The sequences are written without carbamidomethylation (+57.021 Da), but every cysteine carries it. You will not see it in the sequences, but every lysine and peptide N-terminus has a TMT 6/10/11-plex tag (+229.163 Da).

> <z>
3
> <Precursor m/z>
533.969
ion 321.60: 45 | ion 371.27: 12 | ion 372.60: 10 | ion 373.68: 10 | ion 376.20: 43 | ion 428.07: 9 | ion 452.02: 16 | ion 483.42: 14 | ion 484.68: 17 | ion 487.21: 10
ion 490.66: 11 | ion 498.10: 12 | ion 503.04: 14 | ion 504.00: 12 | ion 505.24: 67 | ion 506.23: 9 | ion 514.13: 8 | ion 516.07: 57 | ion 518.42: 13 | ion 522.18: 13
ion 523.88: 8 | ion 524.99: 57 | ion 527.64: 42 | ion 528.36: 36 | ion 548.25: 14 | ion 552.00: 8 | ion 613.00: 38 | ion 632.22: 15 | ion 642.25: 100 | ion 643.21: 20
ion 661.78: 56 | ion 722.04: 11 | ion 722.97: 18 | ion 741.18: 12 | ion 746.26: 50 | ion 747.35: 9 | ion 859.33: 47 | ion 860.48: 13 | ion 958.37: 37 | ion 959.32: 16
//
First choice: CIENIVHEK
Assignment confidence: confident
Backbone bonds with an ion: 7 of 8
Taxon: Saccharomyces cerevisiae
Neutral mass: 1598.885 Da
Order not shown by the fragments: C1-I2
Labelled peaks: {"y3²⁺": 321.60, "y4²⁺": 371.27, "b4²⁺": 373.68, "y1": 376.20, "y5²⁺": 428.07, "y6²⁺": 484.68, "y2-H2O": 487.21, "b2": 503.04, "y2": 505.24, "y2 isotope": 506.23, "b7²⁺": 548.25, "b8²⁺": 613.00, "b3": 632.22, "y3": 642.25, "y3 isotope": 643.21, "b4": 746.26, "b4 isotope": 747.35, "b5": 859.33, "b5 isotope": 860.48, "b6": 958.37, "b6 isotope": 959.32}

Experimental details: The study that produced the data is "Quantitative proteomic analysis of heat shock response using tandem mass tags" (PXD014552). The sample was obtained from Saccharomyces cerevisiae. Reduction (TCEP), alkylation (iodoacetamide), chloroform-methanol cleanup, trypsin digestion, Sep-Pak desalting, TMT 2-plex labelling, basic-pH C18 fractionation into super-fractions, nano-LC C18 on Orbitrap Fusion/Lumos with CID MS2 ion trap and SPS-HCD MS3 (multinotch). Experimental condition: run type: fraction series; method: TMT 2-plex, multinotch SPS-MS3, Orbitrap Fusion; fraction: fraction 17. Fragment tolerance: 0.5 m/z.